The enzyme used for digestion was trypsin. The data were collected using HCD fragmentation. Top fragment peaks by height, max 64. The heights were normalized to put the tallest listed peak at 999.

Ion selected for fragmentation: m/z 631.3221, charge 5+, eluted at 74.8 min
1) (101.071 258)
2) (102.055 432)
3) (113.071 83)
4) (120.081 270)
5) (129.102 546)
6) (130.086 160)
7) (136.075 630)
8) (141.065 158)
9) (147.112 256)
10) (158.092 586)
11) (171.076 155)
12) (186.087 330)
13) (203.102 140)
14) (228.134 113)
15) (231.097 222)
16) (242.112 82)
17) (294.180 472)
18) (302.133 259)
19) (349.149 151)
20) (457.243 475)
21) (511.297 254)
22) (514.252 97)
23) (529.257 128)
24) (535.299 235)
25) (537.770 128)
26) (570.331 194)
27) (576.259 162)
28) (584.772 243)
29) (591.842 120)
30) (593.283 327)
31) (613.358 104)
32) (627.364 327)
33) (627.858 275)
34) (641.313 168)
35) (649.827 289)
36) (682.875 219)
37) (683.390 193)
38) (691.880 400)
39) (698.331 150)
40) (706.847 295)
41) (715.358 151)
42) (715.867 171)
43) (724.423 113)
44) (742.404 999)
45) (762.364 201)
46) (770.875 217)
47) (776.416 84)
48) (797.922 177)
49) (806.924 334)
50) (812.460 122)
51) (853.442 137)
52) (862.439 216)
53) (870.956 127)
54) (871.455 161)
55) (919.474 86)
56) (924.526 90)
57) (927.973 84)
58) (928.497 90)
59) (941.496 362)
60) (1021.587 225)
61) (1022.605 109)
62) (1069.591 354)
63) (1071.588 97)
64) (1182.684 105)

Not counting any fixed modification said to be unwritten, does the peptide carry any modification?
No, none.

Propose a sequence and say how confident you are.
NAYSHKENLQLNQETEAIKEELLYFK
Confidence in the match: 99%
Alternatives: none close

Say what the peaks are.
101.071 imm(Q), 102.055 imm(E), 120.081 imm(F), 129.102 y1-H2O, 130.086 y1-NH3, 136.075 imm(Y), 147.112 y1, 158.092 a2, 186.087 b2, 203.102 internal ET-CO, 228.134 internal NL, 231.097 internal ET, 294.180 y2, 302.133 internal TEA, 349.149 b3, 457.243 y3, 514.252 b13+++, 529.257 b9++, 535.299 y8++, 570.331 y4, 584.772 b10-NH3++, 591.842 y9++, 593.283 b10++, 627.364 y10++, 641.313 b11-NH3++, 649.827 b11++, 682.875 y11-H2O++, 691.880 y11++, 698.331 b12-NH3++, 706.847 b12++, 742.404 y12++, 762.364 b13-NH3++, 770.875 b13++, 797.922 y13-H2O++, 806.924 y13++, 812.460 y6, 862.439 y14-NH3++, 870.956 y14++, 871.455 y14++ M+1, 927.973 y15++, 941.496 y7, 1069.591 y8, 1182.684 y9

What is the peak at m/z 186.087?
m/z 186.087 is assigned as b2, that is, the first 2 residues (NA), charge 1+.

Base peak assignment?
Ion: y12++. m/z: 742.404. Corresponds to the last 12 residues (TEAIKEELLYFK), charge 2+.